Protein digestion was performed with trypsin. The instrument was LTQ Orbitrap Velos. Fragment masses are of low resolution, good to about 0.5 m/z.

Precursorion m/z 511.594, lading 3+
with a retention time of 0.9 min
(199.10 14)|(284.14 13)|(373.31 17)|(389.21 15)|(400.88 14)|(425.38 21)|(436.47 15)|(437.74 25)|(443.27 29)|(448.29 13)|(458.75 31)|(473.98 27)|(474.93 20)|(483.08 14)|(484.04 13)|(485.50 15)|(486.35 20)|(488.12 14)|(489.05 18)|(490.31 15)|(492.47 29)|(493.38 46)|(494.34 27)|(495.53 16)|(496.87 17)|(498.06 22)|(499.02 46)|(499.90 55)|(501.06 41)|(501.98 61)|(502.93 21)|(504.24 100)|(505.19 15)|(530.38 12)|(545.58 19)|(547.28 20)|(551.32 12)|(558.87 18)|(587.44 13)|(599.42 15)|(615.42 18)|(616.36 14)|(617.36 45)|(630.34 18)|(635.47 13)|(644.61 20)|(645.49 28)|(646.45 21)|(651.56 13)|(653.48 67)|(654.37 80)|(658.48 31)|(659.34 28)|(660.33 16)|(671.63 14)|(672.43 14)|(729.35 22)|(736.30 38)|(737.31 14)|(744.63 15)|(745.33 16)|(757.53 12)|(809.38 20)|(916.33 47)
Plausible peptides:
- ISELSEEQIDTLR	0.99
Modifications: none
Molecular formula: C64H109N17O26
Theoretical neutral mass: 1531.7730 Da
Matched intensity: 26%
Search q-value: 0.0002
Residues whose order the peaks leave open: I1-L4, T11-R13
Labelled peaks:
ion	m/z
y3	389.21
y4	504.24
y5	617.36
y6	745.33
y6 2+	373.31
y7 2+	437.74
y8 2+	501.98
b4	443.27
b5	530.38
b8	916.33
b8 2+	458.75
y4 isotope	505.19